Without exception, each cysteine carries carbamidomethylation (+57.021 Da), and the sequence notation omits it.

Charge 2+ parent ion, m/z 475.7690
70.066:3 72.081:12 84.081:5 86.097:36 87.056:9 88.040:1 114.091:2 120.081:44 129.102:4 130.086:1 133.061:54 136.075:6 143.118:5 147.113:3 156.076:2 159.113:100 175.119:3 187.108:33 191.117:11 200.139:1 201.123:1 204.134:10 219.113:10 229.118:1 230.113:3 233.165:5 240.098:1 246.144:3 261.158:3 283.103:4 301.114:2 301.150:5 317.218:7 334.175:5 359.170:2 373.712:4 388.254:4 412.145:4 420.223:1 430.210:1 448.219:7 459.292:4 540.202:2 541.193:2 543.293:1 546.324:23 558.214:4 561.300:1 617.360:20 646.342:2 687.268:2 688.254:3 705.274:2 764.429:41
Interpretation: SVFASAAIGK
How sure: tentative
Next best: SVFASAALGK (tentative)
Annotation (best match): 147.113 (y1), 204.134 (y2), 317.218 (y3), 388.254 (y4), 459.292 (y5), 546.324 (y6), 617.360 (y7), 764.429 (y8), 187.108 (b2), 334.175 (b3), 129.102 (y1-H2O), 130.086 (y1-NH3), 373.712 (y8-H2O^2), 159.113 (a2), 191.117 (FA-CO internal), 219.113 (FA internal), 230.113 (ASA internal), 301.150 (ASAA internal), 72.081 (imm(V)), 84.081 (imm(K-NH3)), 86.097 (imm(L/I)), 120.081 (imm(F))

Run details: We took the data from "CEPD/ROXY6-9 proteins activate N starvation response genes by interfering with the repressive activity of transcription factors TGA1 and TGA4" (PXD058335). Source species: Arabidopsis thaliana. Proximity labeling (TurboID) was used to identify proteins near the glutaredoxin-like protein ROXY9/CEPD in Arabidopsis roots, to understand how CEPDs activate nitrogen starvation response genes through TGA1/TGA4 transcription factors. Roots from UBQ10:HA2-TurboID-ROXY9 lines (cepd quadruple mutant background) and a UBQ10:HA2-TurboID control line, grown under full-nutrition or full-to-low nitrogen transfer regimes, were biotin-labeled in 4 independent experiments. The sample: strain: Col-0; material: root; treatment: biotin 150 µM, 1 h; extract: streptavidin pull-down of biotinylated proteins. Digestion: trypsin. Instrument of acquisition: Q Exactive HF. Peaks come from MaxQuant's processed lists, in which most multiply charged fragments are given as 1+.